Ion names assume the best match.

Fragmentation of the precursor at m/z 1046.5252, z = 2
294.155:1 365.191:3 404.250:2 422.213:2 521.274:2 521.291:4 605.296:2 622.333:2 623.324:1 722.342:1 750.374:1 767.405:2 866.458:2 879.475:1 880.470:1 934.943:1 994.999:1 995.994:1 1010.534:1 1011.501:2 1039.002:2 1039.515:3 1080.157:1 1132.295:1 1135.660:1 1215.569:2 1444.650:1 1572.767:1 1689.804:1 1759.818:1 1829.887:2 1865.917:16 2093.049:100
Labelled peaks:
* 404.250 = y4
* 866.458 = y8
* 365.191 = b3
* 422.213 = b4
* 521.291 = b5
* 622.333 = b6
* 879.475 = b9
* 605.296 = b6-NH3
ID: NLHGVTGSLMTDTDFVSAVK (prob. 90%)
Mods: none; Calculated mass: 2091.0307 Da; Protein match: A-kinase anchor protein 3 (Akap3, O88987); Residues: 342-361; Protein's organism: Mus musculus; Order taken from the database: N1-H3, G7-L9, M10-D12, T13-V16, S17-K20

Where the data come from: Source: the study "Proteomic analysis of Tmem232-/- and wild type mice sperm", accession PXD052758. Sample: Mus musculus. Digest: trypsin. Run on timsTOF Pro. Fragments with a clear isotope pattern were recalculated as singly charged ions.